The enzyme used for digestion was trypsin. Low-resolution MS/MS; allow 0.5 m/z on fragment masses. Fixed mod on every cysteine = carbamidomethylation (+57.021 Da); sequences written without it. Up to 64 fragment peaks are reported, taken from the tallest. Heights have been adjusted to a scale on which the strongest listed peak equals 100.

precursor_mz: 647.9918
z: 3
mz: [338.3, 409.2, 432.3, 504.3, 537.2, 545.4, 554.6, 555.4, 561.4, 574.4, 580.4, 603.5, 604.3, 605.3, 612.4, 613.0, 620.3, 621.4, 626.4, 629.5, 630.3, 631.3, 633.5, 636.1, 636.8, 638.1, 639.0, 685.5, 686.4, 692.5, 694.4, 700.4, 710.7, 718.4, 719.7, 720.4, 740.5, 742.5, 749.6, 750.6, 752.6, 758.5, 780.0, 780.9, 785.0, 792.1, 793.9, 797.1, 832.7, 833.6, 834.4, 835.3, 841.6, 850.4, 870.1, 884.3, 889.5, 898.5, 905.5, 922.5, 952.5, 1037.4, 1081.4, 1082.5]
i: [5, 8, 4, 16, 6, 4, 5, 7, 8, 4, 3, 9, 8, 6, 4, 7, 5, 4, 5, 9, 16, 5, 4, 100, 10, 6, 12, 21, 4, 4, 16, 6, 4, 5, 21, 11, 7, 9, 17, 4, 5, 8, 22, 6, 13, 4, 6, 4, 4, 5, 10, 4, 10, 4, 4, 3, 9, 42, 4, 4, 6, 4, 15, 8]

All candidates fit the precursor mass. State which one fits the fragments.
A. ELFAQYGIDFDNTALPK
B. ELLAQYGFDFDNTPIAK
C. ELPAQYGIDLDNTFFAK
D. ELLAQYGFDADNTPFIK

D
b and y ions that find a matching peak: 6 for A, 10 for B, 2 for C and 14 for D.

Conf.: 99%
Identified fragments:
b3-H2O 338.3
b4-H2O 409.2
y4 504.3
b5 555.4
y12-H2O 2+ 685.5
y12 2+ 694.4
b6-H2O 700.4
b6 718.4
b13 2+ or y6 719.7
y13-H2O 2+ 749.6
y14-H2O 2+ 785.0
y14 2+ 793.9
y7 834.4
y7 iso1 835.3
y15-H2O 2+ or b15 2+ 841.6
y15 2+ 850.4
b16-H2O 2+ 889.5
b16 2+ 898.5
y8 905.5
b8 922.5
b9 1037.4